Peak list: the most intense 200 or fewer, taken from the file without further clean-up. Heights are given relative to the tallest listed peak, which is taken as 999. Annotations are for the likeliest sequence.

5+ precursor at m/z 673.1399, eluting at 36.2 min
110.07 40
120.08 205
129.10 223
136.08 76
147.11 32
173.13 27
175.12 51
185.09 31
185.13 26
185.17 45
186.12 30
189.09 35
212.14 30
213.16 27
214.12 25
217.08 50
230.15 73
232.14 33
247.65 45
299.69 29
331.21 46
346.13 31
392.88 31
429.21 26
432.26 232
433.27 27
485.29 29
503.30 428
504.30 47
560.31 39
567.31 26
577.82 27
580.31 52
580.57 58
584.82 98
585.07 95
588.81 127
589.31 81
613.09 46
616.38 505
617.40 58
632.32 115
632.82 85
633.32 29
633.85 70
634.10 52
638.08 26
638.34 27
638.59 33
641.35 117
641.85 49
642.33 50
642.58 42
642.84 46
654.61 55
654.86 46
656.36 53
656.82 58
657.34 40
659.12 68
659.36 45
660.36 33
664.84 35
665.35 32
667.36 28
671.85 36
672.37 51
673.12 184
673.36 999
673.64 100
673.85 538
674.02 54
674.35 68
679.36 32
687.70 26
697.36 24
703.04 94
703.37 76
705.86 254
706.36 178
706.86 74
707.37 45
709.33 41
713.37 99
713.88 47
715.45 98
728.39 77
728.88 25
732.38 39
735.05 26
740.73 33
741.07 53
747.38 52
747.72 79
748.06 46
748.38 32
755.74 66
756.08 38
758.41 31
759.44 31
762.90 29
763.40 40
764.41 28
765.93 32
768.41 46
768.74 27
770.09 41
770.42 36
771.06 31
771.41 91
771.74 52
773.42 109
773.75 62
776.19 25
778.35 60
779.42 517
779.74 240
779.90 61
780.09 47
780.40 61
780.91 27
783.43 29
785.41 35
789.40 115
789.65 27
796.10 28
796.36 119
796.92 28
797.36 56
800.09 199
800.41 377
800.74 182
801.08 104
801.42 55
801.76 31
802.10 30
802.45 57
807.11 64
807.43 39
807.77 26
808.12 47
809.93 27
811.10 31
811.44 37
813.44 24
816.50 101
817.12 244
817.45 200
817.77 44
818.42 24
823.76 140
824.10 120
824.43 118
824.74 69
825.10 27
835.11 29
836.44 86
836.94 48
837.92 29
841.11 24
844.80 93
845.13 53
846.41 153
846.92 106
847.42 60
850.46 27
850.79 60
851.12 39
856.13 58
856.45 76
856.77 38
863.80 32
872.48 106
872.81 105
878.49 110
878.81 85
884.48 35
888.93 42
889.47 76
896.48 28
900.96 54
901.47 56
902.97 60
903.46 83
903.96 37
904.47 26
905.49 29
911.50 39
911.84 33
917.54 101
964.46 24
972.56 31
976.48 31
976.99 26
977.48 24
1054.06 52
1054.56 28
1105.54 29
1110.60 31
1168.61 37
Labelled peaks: y1 +R 175.12, y3²⁺ +YR 247.65, y9²⁺ 588.81, y9³⁺ 392.88, y10²⁺ +S 632.32, y11²⁺ +F 705.86, y17³⁺ 728.39, y18³⁺ +G 747.38, y19³⁺ +A 771.06, y20³⁺ +S 800.09, y21³⁺ +A 823.76, b2 +NV 214.12, b7 709.33, b8 +S 796.36, b10 +PA 964.46, b16²⁺ 789.40, b17²⁺ +N 846.41, b18²⁺ +L 902.97, b19²⁺ +F 976.48, b8-H2O 778.35, b17-NH3²⁺ 837.92, a2 186.12, immonium H 110.07, immonium F 120.08, immonium Y 136.08, y9²⁺+i 589.31, y10²⁺+i 632.82, y10²⁺+2i 633.32, y11²⁺+i 706.36, y11²⁺+2i 706.86, b8+i 797.36, y20³⁺+i 800.41, y20³⁺+2i 800.74, y20³⁺+3i 801.08, y21³⁺+i 824.10, y21³⁺+2i 824.43, b17²⁺+i 846.92, b17²⁺+2i 847.42, b19²⁺+i 976.99, b19²⁺+2i 977.48
Potential peptides:
1. NVVHGSDSPASAGREINLFFSPEELVDYRR (90%)
Chemical formula: C147H225N43O48
Precursor error: +4.3 ppm
Bond coverage: 16 of 29
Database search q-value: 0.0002
Protein: Nucleoside diphosphate kinase (ndk, A0A1M6DXY8)
Position in protein: 112-141
Residues the ladder does not order: N1-V2, V3-D7, R14-I16, P22-D27, Y28-R29

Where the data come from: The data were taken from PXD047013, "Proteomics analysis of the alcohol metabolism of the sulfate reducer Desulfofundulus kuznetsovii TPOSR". Species of origin: Desulfofundulus sp. TPOSR. Recorded for this sample: strain: TPOSR (DSM 110707); genome: GCF_011393055.1; material: cells; treatment: lactate (20 mM) as electron donor; time: mid-exponential phase. Cleavage enzyme: trypsin. For these measurements the instrument was Orbitrap Exploris 480 and fragmentation was done by HCD.